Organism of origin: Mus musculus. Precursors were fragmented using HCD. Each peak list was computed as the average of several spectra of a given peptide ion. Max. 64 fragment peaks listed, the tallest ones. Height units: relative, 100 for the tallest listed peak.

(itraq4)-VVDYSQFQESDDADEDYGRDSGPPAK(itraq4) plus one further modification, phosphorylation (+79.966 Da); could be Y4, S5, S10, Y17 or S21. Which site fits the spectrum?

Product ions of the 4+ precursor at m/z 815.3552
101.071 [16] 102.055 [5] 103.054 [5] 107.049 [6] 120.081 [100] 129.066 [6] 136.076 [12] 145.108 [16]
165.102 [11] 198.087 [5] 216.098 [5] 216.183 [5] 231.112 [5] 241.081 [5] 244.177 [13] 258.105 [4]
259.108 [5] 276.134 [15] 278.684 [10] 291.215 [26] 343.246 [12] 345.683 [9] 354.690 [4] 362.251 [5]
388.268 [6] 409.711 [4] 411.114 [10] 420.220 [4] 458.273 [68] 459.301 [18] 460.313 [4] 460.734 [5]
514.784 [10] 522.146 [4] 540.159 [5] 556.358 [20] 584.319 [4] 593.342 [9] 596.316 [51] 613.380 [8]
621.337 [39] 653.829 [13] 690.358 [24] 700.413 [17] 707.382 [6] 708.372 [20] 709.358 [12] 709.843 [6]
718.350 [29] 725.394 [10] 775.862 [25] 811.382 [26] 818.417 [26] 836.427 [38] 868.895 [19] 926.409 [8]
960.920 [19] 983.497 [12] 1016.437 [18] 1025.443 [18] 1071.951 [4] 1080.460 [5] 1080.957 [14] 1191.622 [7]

The modification sits at S10, so the peptide is (itraq4)-VVDYSQFQES(ph)DDADEDYGRDSGPPAK(itraq4). Evidence: b5 at 708.372, b6 at 836.427 and b7 at 983.497. Fits S10. Does not fit S5. b4 at 621.337, b5 at 708.372 and b6 at 836.427 can be matched with the modification on S10, but not with it on Y4. Evidence: y10++ at 596.316, y12++ at 718.350 and y14++ at 811.382. Fits S10. Does not fit Y17.

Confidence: 99%
Interpreted peaks: 101.071 -> Q immonium; 102.055 -> E immonium; 120.081 -> F immonium; 136.076 -> Y immonium; 145.108 -> cleaved tag; 198.087 -> int SQ-H2O; 216.098 -> int SQ; 216.183 -> a1; 244.177 -> b1; 258.105 -> int QE; 276.134 -> int QF; 278.684 -> y4++; 291.215 -> y1; 343.246 -> b2; 362.251 -> y2; 458.273 -> b3; 459.301 -> y3; 514.784 -> y9++; 556.358 -> y4; 593.342 -> a4; 596.316 -> y10++; 613.380 -> y5; 621.337 -> b4; 653.829 -> y11++; 690.358 -> b5-H2O; 700.413 -> y6; 708.372 -> b5; 709.843 -> y12-NH3++; 718.350 -> y12++; 775.862 -> y13++; 811.382 -> y14++; 818.417 -> b6-H2O; 836.427 -> b6; 868.895 -> y15++; 926.409 -> y16++; 960.920 -> y17-H3PO4++; 983.497 -> b7; 1025.443 -> y18-H3PO4++; 1191.622 -> y10